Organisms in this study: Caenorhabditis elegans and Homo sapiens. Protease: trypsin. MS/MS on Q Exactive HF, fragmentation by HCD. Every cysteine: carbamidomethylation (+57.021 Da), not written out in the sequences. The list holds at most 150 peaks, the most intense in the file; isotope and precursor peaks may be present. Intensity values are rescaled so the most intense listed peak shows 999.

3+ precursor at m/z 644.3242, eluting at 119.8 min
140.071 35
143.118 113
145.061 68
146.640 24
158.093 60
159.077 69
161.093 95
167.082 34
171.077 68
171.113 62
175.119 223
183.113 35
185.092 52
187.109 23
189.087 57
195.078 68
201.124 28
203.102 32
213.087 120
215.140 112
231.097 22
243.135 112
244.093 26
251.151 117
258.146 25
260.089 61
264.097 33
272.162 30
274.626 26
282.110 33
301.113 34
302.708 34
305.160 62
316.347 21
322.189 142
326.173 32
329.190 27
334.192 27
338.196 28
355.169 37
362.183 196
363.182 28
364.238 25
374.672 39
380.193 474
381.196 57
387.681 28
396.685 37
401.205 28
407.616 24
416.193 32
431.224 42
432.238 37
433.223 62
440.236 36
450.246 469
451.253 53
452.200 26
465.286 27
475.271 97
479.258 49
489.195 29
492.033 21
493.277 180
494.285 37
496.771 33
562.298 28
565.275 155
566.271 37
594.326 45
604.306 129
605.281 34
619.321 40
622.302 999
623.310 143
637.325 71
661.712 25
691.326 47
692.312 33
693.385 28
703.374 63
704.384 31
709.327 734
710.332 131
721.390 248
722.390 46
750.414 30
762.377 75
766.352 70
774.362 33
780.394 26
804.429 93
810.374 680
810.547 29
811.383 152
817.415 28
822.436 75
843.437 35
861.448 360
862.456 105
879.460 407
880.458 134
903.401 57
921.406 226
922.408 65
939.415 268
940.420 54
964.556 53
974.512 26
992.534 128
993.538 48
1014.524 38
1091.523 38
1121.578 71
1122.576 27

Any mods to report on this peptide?
No, none to report.

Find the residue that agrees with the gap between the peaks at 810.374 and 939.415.
The gap is 129.041, which matches glutamate (E), residue mass 129.043.

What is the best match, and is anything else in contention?
  EIHLEVTGLETSGDQFR - 0.99

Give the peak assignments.
143.118 int(GL-CO), 145.061 int(SG), 158.093 y1-NH3, 159.077 int(TG), 161.093 int(TS-CO), 171.077 int(TS-H2O), 171.113 int(GL), 175.119 y1, 183.113 int(VT-H2O), 189.087 int(TS), 201.124 int(VT), 203.102 int(ET-CO), 213.087 int(ET-H2O), 215.140 a2, 231.097 int(ET), 243.135 b2, 244.093 int(DQ), 251.151 int(IH), 258.146 int(VTG), 260.089 int(SGD), 272.162 int(TGL), 274.626 y4-NH3²⁺, 301.113 int(GDQ), 305.160 y2-NH3, 322.189 y2, 355.169 y6²⁺, 362.183 b3-H2O, 380.193 b3, 381.196 b3 M+1, 396.685 y7-H2O²⁺, 401.205 int(TGLE), 431.224 b8-H2O²⁺, 432.238 y3-H2O, 433.223 y3-NH3, 440.236 b8²⁺, 450.246 y3, 451.253 y3 M+1, 465.286 a4, 475.271 b4-H2O, 479.258 int(HLEV), 493.277 b4, 494.285 b4 M+1, 496.771 b9²⁺, 565.275 y4, 604.306 b5-H2O, 622.302 y5, 623.310 y5 M+1, 691.326 y6-H2O, 703.374 b6-H2O, 704.384 b6-H2O M+1, 709.327 y6, 710.332 y6 M+1, 721.390 b6, 722.390 b6 M+1, 804.429 b7-H2O, 810.374 y7, 811.383 y7 M+1, 822.436 b7, 861.448 b8-H2O, 862.456 b8-H2O M+1, 879.460 b8, 880.458 b8 M+1, 921.406 y8-H2O, 922.408 y8-H2O M+1, 939.415 y8, 940.420 y8 M+1, 992.534 b9, 993.538 b9 M+1, 1091.523 y10-H2O, 1121.578 b10, 1122.576 b10 M+1